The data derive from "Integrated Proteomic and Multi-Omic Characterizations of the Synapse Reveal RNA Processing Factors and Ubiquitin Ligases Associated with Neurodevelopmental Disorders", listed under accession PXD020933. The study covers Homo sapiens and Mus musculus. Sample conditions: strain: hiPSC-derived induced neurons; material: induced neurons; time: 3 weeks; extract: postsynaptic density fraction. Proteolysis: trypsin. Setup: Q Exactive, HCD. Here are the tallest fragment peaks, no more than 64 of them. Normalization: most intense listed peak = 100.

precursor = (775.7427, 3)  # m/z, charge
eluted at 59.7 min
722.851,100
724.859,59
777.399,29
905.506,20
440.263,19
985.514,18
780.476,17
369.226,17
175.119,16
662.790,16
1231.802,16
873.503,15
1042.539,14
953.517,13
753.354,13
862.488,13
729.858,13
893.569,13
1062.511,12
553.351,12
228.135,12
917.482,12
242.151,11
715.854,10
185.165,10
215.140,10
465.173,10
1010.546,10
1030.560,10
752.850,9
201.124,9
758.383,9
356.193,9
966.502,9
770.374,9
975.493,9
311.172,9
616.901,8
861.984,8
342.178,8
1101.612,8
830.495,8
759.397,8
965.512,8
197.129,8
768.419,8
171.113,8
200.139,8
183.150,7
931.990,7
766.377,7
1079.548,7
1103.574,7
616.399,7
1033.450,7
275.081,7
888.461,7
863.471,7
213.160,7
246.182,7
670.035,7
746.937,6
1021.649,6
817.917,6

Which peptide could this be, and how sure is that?
AGLNC(cam)STENM(ox)PIKINLIAPPR
Reliability: firm
Other contenders: none in contention

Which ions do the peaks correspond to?
175.12: y(1); 242.15: b(3); 356.19: b(4); 369.23: y(3); 440.26: y(4); 553.35: y(5); 616.40: y(11) 2+; 616.90: y(11) 2+ isotope; 746.94: y(13) 2+; 780.48: y(7); 861.98: y(15) 2+; 862.49: y(15) 2+ isotope; 873.50: y(16)-CH4SO 2+; 893.57: y(8); 905.51: y(16) 2+; 953.52: y(17)-CH4SO 2+; 985.51: y(17) 2+; 1021.65: y(9); 1042.54: y(18) 2+; 1231.80: y(11)